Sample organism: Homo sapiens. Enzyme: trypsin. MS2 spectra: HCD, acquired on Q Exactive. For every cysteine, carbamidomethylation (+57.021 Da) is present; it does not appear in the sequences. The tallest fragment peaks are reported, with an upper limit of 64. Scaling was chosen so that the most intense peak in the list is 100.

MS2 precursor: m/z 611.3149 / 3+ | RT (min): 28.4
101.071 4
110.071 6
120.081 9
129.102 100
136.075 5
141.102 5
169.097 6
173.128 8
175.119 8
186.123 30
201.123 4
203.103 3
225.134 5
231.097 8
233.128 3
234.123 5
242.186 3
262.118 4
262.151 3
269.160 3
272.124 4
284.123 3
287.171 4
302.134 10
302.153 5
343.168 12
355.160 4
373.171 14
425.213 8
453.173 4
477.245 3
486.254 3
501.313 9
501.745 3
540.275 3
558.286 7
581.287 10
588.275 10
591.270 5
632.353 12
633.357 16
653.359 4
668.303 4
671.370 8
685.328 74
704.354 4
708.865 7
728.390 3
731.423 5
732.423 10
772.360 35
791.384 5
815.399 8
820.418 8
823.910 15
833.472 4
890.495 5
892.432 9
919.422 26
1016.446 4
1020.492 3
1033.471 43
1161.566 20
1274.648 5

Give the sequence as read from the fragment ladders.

Precursor neutral mass is 1830.923 Da (m/z 611.3149, charge state 3+).

Here is the y series, read from the C-terminus and starting from water plus a proton (19.018):
y1 175.119: +156.101 = R
y2 262.151: +87.032 = S
y3 425.213: +163.062 = Y
y4 588.275: +163.062 = Y
y5 685.328: +97.053 = P
y6 772.360: +87.032 = S
y7 919.422: +147.062 = F
y8 1033.471: +114.049 = N
y9 1161.566: +128.095 = K
y10 1274.648: +113.082 = L/I
Delta (MH+ - last y): 557.28 = a stretch that the mass alone does not identify

The b series goes from the N-terminus, and its starting value is a proton (1.007):
b2 186.123: +185.116 = a gap that fits G + K (order open)
b3 287.171: +101.048 = T
b ion 558.286: +271.115 = a gap that fits D + R (order open)
b ion 671.370: +113.084 = L/I

That gives [185.116]T[271.115]LKNFSPYYSR; these steps do not settle the rest. L stands for leucine or isoleucine, which have the same mass.

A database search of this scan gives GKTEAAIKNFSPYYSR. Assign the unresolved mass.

GK weighs 185.116, for the gap of 185.116.
EAA weighs 271.117, for the gap of 271.115.
The peptide's calculated mass is 1830.926 Da.

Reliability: 99%
Identified fragments: 685.328 (y5), 1033.471 (y8), 772.360 (y6), 186.123 (b2), 919.422 (y7), 1161.566 (y9), 823.910 (y14^2+), 373.171 (int. TEAA), 343.168 (y5^2+), 302.134 (int. TEA), 588.275 (y4), 581.287 (y9^2+), 120.081 (imm F), 671.370 (b7), 231.097 (int. TE), 815.399 (y14-17^2+), 425.213 (y3), 175.119 (y1), 708.865 (y12^2+), 558.286 (b6), 169.097 (b2-17), 1274.648 (y10), 136.075 (imm Y), 234.123 (int. NF-28), 287.171 (b3), 653.359 (b7-18), 272.124 (int. EAA), 668.303 (y5-17), 1016.446 (y8-17), 262.118 (int. NF), 242.186 (int. IK), 540.275 (b6-18), 269.160 (b3-18), 284.123 (int. TEA-18), 477.245 (int. KNFS), 203.103 (int. TE-28), 262.151 (y2)